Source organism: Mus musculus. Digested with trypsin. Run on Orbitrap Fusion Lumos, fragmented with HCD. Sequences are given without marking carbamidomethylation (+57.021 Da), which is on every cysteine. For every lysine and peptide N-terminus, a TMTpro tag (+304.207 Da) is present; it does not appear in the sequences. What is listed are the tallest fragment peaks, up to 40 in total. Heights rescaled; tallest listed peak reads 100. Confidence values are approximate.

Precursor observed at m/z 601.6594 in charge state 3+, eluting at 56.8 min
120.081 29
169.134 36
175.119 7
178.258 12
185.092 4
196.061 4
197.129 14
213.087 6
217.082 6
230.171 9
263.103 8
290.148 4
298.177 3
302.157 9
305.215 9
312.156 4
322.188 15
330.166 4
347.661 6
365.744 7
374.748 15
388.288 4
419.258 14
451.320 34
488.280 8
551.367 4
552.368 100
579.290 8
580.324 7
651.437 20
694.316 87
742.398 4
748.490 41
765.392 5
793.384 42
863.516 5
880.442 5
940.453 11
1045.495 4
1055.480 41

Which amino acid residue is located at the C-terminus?
Lysine [K].

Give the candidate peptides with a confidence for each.
NCDVFDPVTK (prob. 99%)

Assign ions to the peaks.
y1 (451.320), y2 (552.368), y3 (651.437), y4 (748.490), y4++ (374.748), y5 (863.516), b1 (419.258), b2 (579.290), b3 (694.316), b4 (793.384), b5 (940.453), b6 (1055.480), y4-H2O++ (365.744), a4 (765.392), internal PV-CO (169.134), internal DP-CO (185.092), internal PV (197.129), internal DP (213.087), internal FD (263.103), internal PVT (298.177), internal DPV (312.156), immonium F (120.081), intact tag (305.215)

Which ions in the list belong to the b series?
b1, b2, b3, b4, b5 and b6.

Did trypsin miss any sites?
It has none.